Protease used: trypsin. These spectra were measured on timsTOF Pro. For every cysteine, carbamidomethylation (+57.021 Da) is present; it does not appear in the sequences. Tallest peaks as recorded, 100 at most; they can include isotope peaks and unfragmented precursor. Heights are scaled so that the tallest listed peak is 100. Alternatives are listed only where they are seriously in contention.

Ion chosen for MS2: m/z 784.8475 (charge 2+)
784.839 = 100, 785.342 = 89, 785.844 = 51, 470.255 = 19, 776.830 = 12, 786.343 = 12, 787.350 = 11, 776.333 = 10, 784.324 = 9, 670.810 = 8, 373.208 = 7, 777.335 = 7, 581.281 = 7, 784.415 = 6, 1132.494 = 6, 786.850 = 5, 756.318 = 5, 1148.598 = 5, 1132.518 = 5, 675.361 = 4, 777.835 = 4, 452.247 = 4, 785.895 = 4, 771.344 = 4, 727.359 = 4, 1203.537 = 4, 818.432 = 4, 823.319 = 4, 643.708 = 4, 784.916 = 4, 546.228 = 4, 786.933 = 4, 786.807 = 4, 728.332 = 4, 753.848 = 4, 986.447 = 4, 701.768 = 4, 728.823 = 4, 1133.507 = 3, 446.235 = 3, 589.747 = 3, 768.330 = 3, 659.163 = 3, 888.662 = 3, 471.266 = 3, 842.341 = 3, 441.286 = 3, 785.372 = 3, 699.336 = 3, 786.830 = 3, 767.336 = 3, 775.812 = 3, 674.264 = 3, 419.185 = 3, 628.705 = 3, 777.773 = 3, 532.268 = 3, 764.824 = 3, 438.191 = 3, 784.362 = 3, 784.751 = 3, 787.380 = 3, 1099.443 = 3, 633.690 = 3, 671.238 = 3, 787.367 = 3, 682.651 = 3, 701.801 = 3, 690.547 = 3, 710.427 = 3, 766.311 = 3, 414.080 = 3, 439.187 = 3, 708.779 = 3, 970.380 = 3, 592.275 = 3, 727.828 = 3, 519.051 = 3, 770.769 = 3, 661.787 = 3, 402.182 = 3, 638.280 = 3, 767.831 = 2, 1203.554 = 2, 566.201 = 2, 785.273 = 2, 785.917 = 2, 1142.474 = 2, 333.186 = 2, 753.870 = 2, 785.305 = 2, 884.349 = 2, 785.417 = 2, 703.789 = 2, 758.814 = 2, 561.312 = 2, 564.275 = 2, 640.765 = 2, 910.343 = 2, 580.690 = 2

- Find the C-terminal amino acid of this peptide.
  Lysine (K)

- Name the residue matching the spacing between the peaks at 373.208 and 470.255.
  The residue mass of proline (P) is 97.053, which matches the gap of 97.047.

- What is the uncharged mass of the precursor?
  Mass (neutral) 1567.680 Da, computed as (m/z − 1.00728) × 2.

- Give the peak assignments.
  373.208: y3 +PEK; 470.255: y4 +P; 727.359: y6 +QE; 1132.518: y9 +FEE; 1203.554: y10 +A; 670.810: y11++ +H; 727.828: y12++ +N; 842.341: b7; 1099.443: b9 +QE; 452.247: y4-H2O; 589.747: b10-H2O++; 638.280: b11-H2O++; 776.333: parent-NH3++; 728.332: y12++ M+1; 776.830: parent-NH3++ M+1; 777.335: parent-NH3++ M+2; 777.835: parent-NH3++ M+3

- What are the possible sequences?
  1. NNHAFEEQEPPEK, confident, 99%

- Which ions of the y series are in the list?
  y3, y4, y6, y9, y10, y11 and y12.